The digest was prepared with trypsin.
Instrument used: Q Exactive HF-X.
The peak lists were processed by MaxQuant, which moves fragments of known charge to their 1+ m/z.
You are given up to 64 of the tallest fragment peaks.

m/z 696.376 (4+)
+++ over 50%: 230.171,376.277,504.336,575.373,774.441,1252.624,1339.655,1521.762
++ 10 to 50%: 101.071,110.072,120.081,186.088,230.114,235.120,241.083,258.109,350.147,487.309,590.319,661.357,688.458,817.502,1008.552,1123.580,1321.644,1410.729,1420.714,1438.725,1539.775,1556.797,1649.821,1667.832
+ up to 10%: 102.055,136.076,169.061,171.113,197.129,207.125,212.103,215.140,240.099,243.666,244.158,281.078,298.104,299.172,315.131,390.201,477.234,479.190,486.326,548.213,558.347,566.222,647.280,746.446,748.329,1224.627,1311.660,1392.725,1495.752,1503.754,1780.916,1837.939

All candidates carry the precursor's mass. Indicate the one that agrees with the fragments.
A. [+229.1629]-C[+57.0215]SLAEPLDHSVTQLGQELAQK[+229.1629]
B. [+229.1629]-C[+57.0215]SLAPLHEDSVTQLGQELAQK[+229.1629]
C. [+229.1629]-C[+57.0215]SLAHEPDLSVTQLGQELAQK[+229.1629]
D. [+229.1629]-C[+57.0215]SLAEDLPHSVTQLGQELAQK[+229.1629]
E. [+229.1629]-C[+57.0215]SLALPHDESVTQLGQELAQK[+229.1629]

Choice E ([+229.1629]-C[+57.0215]SLALPHDESVTQLGQELAQK[+229.1629]). Match counts for b and y ions: 16 for A, 17 for B, 16 for C, 16 for D and 19 for E.

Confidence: 99%
Peak identities: 101.071 (immonium Q), 102.055 (immonium E), 110.072 (immonium H), 171.113 (internal-LG), 186.088 (internal-GQ), 207.125 (internal-PH-CO), 212.103 (internal-TQ-H2O), 230.114 (internal-TQ), 230.171 (whole tag), 235.120 (internal-PH), 240.099 (internal-QE-H2O), 244.158 (y2-NH3²⁺), 258.109 (internal-QE), 299.172 (internal-QLG), 315.131 (internal-GQE), 350.147 (internal-PHD), 376.277 (y1), 390.201 (b1), 477.234 (b2), 479.190 (internal-PHDE), 486.326 (y2-H2O), 487.309 (y2-NH3), 504.336 (y2), 558.347 (y3-NH3), 566.222 (internal-PHDES), 575.373 (y3), 590.319 (b3), 661.357 (b4), 688.458 (y4), 746.446 (a5), 774.441 (b5), 817.502 (y5), 1008.552 (b7), 1123.580 (b8), 1224.627 (a9), 1252.624 (b9), 1311.660 (a10), 1321.644 (b10-H2O), 1339.655 (b10), 1410.729 (a11), 1420.714 (b11-H2O), 1438.725 (b11), 1521.762 (b12-H2O), 1539.775 (b12), 1649.821 (b13-H2O), 1667.832 (b13), 1780.916 (b14), 1837.939 (b15)